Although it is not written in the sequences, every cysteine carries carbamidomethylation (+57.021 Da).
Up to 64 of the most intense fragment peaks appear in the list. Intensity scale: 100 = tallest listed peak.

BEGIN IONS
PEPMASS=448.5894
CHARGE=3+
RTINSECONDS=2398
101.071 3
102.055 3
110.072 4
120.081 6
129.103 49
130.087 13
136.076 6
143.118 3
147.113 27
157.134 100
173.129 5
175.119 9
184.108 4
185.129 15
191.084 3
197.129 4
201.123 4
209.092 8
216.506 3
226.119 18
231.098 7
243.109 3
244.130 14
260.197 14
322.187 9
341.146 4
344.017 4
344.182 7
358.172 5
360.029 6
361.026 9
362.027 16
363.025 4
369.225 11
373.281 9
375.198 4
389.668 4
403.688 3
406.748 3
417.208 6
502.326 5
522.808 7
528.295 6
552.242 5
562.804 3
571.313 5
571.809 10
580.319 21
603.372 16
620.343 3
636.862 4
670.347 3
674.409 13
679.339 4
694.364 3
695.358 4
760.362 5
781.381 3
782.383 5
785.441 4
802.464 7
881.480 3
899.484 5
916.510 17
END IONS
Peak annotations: y1 +K 147.113, y2 +L 260.197, y3 +L 373.281, y4 +E 502.326, y5 +T 603.372, y6 +A 674.409, y7 +Q 802.464, y8 +N 916.510, y9++ +K 522.808, y10++ +D 580.319, y11++ +I 636.862, b2 +AI 185.129, b6 670.347, y1-H2O 129.103, y1-NH3 130.087, y7-NH3 785.441, y8-NH3 899.484, y10-H2O++ 571.313, y10-NH3++ 571.809, a2 157.134, internal TE 231.098, internal NQ 243.109, internal DK 244.130, internal TEL 344.182, internal DKN 358.172, imm. Q 101.071, imm. E 102.055
Rank 1: AIDKNQATELLK
Confidence in the match: 0.99
Modifications: none | Formula: C58H102N16O20 | Calculated mass: 1342.7456 Da | Error: +0.6 ppm | Backbone bonds with an ion: 11 of 11 | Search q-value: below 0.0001 | Organism: Ectocarpus siliculosus | Order taken from the database: none

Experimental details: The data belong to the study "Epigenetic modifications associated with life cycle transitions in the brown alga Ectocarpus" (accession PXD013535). Sample: Ectocarpus siliculosus. The study surveys histone post-translational modifications in the brown alga Ectocarpus by mass spectrometry of gel-purified histones. It combines this census with ChIP-seq and RNA-seq of sporophyte and gametophyte generations to relate histone marks to generation-biased gene expression. The deposited runs are identification runs. Conditions of this sample: strain: Ec32; material: histones from isolated nuclei; extract: acid-extracted histones, SDS-PAGE gel band, protease digest. The digest was prepared with trypsin. Tandem mass spectra were obtained on Q Exactive HF-X by means of HCD fragmentation.